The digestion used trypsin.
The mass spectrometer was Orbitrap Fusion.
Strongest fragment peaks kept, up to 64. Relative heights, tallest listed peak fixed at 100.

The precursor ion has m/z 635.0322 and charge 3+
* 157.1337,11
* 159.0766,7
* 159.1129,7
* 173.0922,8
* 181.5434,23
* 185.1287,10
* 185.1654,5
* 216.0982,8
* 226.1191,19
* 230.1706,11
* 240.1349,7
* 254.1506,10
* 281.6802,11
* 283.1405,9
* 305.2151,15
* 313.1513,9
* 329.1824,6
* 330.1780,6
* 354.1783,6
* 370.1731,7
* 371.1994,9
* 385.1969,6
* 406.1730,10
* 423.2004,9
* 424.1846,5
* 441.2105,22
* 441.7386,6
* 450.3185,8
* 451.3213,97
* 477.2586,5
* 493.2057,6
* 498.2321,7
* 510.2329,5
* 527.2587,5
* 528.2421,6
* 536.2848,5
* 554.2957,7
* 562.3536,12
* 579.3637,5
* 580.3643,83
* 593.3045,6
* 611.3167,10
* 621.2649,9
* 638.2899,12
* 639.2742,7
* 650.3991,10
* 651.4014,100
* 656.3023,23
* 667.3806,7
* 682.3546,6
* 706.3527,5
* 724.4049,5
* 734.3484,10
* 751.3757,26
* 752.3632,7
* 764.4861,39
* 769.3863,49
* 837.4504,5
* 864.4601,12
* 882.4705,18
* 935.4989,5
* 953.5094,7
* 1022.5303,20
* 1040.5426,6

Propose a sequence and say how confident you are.
SAGPQSQLLASVIAEK(+304.21)
Est. probability: 0.99

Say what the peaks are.
651.4014 y3; 451.3213 y1; 580.3643 y2; 769.3863 b8; 764.4861 y4; 751.3757 b8-H2O; 656.3023 b7; 441.2105 b5; 1022.5303 b11-H2O; 226.1191 PQ internal; 882.4705 b9; 305.2151 whole tag; 864.4601 b9-H2O; 562.3536 y2-H2O; 638.2899 b7-H2O; 157.1337 LA-CO internal; 281.6802 y2-H2O++; 185.1287 LA internal; 423.2004 b5-H2O; 283.1405 GPQ internal; 313.1513 b4; 216.0982 b3; 554.2957 PQSQL internal; 953.5094 b10; 752.3632 b8-NH3; 639.2742 b7-NH3; 159.0766 b2; 370.1731 GPQS internal; 667.3806 PQSQLL internal; 329.1824 SQL internal; 1040.5426 b11; 354.1783 AGPQ internal; 528.2421 b6; 935.4989 b10-H2O; 510.2329 b6-H2O; 424.1846 b5-NH3